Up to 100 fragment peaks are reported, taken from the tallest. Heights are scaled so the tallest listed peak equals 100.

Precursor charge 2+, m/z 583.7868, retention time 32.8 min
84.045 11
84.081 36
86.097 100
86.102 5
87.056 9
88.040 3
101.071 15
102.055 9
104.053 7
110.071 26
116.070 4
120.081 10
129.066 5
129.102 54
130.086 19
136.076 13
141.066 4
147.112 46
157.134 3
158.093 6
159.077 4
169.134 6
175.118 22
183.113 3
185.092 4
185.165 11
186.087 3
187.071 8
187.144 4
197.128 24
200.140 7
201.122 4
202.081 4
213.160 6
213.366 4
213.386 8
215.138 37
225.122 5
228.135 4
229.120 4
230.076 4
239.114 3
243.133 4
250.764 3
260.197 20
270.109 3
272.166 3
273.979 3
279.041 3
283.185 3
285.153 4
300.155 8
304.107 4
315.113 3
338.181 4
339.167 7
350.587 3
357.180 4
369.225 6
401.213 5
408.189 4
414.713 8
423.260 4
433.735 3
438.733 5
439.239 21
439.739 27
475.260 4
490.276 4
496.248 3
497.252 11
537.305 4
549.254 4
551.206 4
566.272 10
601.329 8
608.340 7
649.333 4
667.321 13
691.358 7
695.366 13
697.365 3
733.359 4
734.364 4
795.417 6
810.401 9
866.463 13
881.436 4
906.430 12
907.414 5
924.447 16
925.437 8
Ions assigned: y1 +K at 147.112, y2 +I at 260.197, y3 +Y at 423.260, y4 +N at 537.305, y5 +A at 608.340, y6 +S at 695.366, y7 +D at 810.401, y8 +N at 924.447, b2 +EI at 243.133, b3 +N at 357.180, y1-H2O at 129.102, y1-NH3 at 130.086, y8-H2O at 906.430, y8-NH3 at 907.414, b2-H2O at 225.122, b3-H2O at 339.167, a1 at 102.055, a2 at 215.138, immonium E-H2O at 84.045, immonium K-NH3 at 84.081, immonium L/I at 86.097, immonium N at 87.056, immonium D at 88.040, immonium Y at 136.076
Assignment: EINDSANYIK
Probability: 99%
Mods: none
Chemical formula: C50H79N13O19
Calculated mass: 1165.5615 Da
Precursor mass error: -2.1 ppm
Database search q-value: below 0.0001
Observed mass: 1165.559 Da
Residues whose order the peaks leave open: E1-I2

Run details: The sample is from Maribacter sp. MAR_2009_72. Sample conditions: strain: MAR_2009_72 (DSM 29384); material: cells; medium: HaHa_100V with 0.3 g/L casamino acids; treatment: galactose; dose: 2 g/L; time: harvest at OD600 0.25. The protein sample was treated with trypsin for digestion. Acquisition details: instrument Q Exactive HF, fragmentation HCD.